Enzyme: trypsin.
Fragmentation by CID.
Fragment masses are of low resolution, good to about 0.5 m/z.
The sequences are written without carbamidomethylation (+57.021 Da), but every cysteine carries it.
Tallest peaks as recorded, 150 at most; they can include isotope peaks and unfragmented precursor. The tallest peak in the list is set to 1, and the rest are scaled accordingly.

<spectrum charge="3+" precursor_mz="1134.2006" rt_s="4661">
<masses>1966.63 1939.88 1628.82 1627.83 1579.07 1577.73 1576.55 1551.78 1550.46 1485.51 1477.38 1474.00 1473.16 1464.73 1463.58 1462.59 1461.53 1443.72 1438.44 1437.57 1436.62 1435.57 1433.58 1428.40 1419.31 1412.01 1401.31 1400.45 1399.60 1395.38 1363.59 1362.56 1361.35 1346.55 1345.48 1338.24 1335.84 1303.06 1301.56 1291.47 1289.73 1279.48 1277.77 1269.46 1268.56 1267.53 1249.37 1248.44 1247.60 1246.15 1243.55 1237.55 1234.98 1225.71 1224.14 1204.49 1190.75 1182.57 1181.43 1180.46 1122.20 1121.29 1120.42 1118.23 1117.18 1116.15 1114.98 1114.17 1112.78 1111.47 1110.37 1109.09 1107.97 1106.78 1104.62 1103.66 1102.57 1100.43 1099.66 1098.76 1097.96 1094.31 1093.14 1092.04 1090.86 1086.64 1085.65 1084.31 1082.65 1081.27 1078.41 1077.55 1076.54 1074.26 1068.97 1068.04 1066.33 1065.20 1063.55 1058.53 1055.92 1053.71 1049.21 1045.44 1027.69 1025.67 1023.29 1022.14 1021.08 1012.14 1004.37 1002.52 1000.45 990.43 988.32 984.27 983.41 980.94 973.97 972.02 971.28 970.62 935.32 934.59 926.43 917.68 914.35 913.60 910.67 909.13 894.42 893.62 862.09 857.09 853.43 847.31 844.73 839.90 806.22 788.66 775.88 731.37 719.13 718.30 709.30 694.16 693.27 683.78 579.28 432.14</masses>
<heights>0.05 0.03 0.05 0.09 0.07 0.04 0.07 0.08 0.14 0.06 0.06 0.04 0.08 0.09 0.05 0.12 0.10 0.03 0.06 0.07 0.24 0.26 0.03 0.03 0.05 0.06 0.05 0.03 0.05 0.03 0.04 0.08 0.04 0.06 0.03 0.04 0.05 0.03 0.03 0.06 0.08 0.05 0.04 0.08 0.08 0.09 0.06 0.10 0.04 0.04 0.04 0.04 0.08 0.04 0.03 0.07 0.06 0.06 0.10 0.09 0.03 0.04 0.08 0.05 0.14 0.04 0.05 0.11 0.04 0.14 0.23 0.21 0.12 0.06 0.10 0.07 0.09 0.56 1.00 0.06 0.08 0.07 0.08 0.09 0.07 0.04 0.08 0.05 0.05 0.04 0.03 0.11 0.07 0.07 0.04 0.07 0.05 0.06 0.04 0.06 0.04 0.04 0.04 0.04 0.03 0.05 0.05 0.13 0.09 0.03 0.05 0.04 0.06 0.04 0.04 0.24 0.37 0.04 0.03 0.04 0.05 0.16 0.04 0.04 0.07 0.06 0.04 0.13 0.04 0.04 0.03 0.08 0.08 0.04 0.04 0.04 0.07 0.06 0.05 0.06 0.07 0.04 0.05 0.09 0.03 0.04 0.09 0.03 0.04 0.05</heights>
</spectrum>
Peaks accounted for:
y3 432.14
y4 579.28
y5 693.27
y6 806.22
y8 1022.14
y10 1180.46
y11 1267.53
y13 1435.57
y13²⁺ 718.30
y14 1550.46
y16²⁺ 913.60
y17²⁺ 970.62
b8 1021.08
b9 1120.42
b10 1248.44
b11 1362.56
b12 1461.53
b14²⁺ 862.09
b16²⁺ 983.41
b28²⁺ 1627.83
y5 13C 694.16
y8 13C 1023.29
b9 13C 1121.29
y11 13C 1268.56
b11 13C 1363.59
y13 13C 1436.62
Putative peptide: NKDVFQCEVQNVNFQDPASASESINFWVK [very high, 99%]
Elemental formula: C150H222N40O49S
Theoretical neutral mass: 3399.5830 Da
Mass error: -0.9 ppm
Share of listed intensity explained: 24%
Backbone bonds with an ion: 17 of 28
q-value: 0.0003
Observed mass: 3399.580 Da
Stretches of unproven order: N1-E8, P17-A18, A20-S21, E22-S23, W27-V28